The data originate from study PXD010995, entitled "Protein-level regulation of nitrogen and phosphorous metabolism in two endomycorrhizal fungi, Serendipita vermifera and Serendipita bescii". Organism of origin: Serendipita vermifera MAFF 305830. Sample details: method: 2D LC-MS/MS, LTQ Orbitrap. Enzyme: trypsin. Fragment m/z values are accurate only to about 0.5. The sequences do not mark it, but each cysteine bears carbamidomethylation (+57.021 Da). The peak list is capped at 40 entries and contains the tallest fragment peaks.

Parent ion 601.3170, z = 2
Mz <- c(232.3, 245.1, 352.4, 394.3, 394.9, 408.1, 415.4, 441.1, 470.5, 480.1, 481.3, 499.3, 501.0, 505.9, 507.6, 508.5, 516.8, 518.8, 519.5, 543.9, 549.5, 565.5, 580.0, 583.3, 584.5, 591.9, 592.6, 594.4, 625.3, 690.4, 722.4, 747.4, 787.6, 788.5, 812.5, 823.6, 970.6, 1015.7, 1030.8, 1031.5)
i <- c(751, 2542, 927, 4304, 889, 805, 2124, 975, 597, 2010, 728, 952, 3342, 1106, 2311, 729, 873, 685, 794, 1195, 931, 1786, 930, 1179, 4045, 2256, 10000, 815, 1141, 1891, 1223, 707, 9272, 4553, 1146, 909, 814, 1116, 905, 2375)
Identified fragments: y2 +GR (232.3) | y4 +TF (480.1) | y6 +PL (690.4) | y7 +P (787.6) | y7²⁺ (394.3) | y9 +DQ[Deamidated] (1031.5) | b4 (415.4) | b7 +PPL (722.4) | b8 +T (823.6) | b9 +F (970.6) | prec-H2O²⁺ (592.6) | y7+i (788.5)
Ranking:
  GLDQ[Deamidated]PPLTFGR (98%)
Molecular formula: C54H84N14O17
Explained intensity: 52%
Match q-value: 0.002
Protein: Glutamate pyruvate transaminase (M408DRAFT_8882, A0A0C2XGF8)
Precursor neutral mass: 1200.619 Da
Residues whose order the peaks leave open: G1-L2, D3-Q4, P6-L7, G10-R11